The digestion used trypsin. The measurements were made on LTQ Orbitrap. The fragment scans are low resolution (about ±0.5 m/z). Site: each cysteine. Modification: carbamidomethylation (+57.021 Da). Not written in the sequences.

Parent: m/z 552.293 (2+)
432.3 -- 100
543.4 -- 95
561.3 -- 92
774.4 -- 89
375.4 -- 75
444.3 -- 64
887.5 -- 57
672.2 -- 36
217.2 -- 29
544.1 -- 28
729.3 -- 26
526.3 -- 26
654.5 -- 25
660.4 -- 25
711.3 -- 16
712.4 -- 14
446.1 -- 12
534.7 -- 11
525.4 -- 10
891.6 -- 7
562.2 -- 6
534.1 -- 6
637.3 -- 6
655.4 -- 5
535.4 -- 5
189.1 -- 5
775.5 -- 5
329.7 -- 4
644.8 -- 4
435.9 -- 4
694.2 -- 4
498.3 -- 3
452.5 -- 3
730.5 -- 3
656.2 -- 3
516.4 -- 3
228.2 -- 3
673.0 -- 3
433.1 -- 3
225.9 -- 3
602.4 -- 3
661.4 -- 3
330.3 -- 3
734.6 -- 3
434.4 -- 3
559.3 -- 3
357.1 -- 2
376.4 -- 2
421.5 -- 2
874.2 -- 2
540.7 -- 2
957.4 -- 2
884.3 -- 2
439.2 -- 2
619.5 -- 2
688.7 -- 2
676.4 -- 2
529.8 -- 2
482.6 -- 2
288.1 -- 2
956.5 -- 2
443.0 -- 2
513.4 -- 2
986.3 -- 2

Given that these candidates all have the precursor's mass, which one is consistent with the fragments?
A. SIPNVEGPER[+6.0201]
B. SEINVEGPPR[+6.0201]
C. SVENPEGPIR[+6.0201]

Candidate B.

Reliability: 0.99
Assigned peaks: a2 (189.1) | b2 (217.2) | b3 (330.3) | y3 (375.4) | y3+i (376.4) | y4 (432.3) | y4+i (433.1) | b4 (444.3) | b5-H2O (525.4) | b5-NH3 (526.3) | y5 (561.3) | y5+i (562.2) | b6-H2O (654.5) | y6 (660.4) | y6+i (661.4) | b6 (672.2) | b6+i (673.0) | b7-H2O (711.3) | b7 (729.3) | b7+i (730.5) | y7 (774.4) | y7+i (775.5) | y8 (887.5)